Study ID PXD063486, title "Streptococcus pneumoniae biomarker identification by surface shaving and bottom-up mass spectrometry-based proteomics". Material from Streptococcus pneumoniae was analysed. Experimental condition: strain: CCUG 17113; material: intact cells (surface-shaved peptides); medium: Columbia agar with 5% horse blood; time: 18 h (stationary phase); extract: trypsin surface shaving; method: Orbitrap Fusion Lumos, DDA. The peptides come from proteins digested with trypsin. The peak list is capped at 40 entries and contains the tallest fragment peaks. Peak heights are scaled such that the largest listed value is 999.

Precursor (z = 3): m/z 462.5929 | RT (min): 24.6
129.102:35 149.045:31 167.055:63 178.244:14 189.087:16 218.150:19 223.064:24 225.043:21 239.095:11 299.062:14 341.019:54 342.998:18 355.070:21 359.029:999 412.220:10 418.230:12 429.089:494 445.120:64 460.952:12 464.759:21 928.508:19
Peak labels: 218.150: y2, 418.230: y4, 928.508: y9, 464.759: y9++, 129.102: y1-H2O, 189.087: a2
Putative peptide: DTLKPGEKVAEAK
How sure: 90%
Lower-ranked matches: none
Elemental formula: C60H104N16O21
Calculated monoisotopic mass: 1384.7562 Da
Share of listed intensity explained: 6%
Cleavages seen: 3 of 12
Precursor neutral mass: 1384.757 Da